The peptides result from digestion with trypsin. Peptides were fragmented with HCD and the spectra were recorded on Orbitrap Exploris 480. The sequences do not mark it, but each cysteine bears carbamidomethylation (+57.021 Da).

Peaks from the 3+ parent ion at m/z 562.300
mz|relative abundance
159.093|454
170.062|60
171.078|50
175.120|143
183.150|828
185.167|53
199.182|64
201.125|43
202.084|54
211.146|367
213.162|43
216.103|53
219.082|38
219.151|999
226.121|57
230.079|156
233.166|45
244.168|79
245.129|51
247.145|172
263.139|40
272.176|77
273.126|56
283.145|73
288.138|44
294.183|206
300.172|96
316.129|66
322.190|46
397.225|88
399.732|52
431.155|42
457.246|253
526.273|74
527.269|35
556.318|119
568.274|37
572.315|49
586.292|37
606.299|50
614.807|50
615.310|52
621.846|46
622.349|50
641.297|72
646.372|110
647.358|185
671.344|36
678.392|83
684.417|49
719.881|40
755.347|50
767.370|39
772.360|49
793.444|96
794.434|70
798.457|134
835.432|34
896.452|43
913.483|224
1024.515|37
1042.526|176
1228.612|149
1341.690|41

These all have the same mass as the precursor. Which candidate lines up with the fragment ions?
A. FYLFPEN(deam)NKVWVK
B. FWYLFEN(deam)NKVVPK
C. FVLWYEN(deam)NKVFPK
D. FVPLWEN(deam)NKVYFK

Answer: D

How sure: 0.99
Fragment ions: [(294.18, "y2"), (457.25, "y3"), (556.32, "y4"), (684.42, "y5"), (798.46, "y6"), (399.73, "y6++"), (913.48, "y7"), (1042.53, "y8"), (1228.61, "y9"), (614.81, "y9++"), (1341.69, "y10"), (671.34, "y10++"), (719.88, "y11++"), (247.15, "b2"), (896.45, "y7-NH3"), (1024.52, "y8-H2O"), (606.30, "y9-NH3++"), (219.15, "a2"), (183.15, "int PL-CO"), (202.08, "int N(deam)N-CO"), (211.15, "int PL"), (230.08, "int N(deam)N"), (263.14, "int VY"), (272.18, "int LW-CO"), (288.14, "int WE-CO"), (300.17, "int LW"), (316.13, "int WE"), (397.23, "int PLW"), (526.27, "int PLWE"), (641.30, "int PLWEN(deam)"), (159.09, "imm W"), (615.31, "y9++ M+1")]